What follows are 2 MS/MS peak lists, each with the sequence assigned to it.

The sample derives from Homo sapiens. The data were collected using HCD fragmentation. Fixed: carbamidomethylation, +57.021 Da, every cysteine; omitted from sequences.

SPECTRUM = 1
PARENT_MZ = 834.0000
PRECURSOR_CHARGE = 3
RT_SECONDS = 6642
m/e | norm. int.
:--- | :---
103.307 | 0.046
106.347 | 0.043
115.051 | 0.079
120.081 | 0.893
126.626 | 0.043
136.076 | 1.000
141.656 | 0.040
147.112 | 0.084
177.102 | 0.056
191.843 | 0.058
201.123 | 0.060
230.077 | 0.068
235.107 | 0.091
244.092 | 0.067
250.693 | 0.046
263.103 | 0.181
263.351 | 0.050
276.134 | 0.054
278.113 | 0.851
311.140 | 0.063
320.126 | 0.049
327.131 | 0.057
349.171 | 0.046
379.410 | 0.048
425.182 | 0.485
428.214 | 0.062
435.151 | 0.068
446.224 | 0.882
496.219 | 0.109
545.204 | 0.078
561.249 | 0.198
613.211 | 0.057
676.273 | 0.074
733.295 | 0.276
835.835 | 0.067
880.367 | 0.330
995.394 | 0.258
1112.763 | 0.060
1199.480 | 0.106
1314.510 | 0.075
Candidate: (carb)-AYFAGGDAGDAFDGFDFGDDPSDK
ID confidence: 0.99
Fragment assignments:
- b1, 115.051
- imm F, 120.081
- imm Y, 136.076
- y1, 147.112
- internal-GGD, 230.077
- internal-FD-CO, 235.107
- internal-GDA, 244.092
- internal-FD, 263.103
- internal-FAG, 276.134
- b2, 278.113
- internal-YF, 311.140
- internal-FDG, 320.126
- y3, 349.171
- b3, 425.182
- y4-H2O, 428.214
- internal-DGFD, 435.151
- y4, 446.224
- b4, 496.219
- y5, 561.249
- y6, 676.273
- y7, 733.295
- y8, 880.367
- y9, 995.394
- y11, 1199.480
- y12, 1314.510

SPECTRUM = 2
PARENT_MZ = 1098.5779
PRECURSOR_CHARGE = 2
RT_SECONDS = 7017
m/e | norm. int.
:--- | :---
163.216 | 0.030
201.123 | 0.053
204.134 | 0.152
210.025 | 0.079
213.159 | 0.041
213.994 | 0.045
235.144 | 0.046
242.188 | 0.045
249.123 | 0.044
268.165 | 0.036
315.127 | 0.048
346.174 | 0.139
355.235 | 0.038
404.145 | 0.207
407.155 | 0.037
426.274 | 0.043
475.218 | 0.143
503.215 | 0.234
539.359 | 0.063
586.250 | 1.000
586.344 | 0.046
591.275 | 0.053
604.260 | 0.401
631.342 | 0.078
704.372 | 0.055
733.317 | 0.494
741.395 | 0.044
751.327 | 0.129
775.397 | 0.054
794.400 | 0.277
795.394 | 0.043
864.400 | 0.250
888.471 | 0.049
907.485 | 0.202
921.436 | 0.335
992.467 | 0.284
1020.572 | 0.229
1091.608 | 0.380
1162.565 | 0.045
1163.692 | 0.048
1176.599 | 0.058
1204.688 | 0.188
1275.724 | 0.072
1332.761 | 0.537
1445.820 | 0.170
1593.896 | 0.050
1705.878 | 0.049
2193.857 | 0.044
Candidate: (pyro)-QEYVTFLGALALIYNEALKG
ID confidence: 0.99
Fragment assignments:
- internal-VT, 201.123
- y2, 204.134
- internal-LK, 242.188
- internal-TF, 249.123
- internal-NEA, 315.127
- internal-LGAL, 355.235
- b3, 404.145
- internal-YNE, 407.155
- a4, 475.218
- b4, 503.215
- b5-H2O, 586.250
- b5, 604.260
- y6, 631.342
- b6-H2O, 733.317
- b6, 751.327
- y7, 794.400
- b7, 864.400
- y8, 907.485
- b8, 921.436
- b9, 992.467
- y9, 1020.572
- y10, 1091.608
- b11, 1176.599
- y11, 1204.688
- y12, 1275.724
- y13, 1332.761
- y14, 1445.820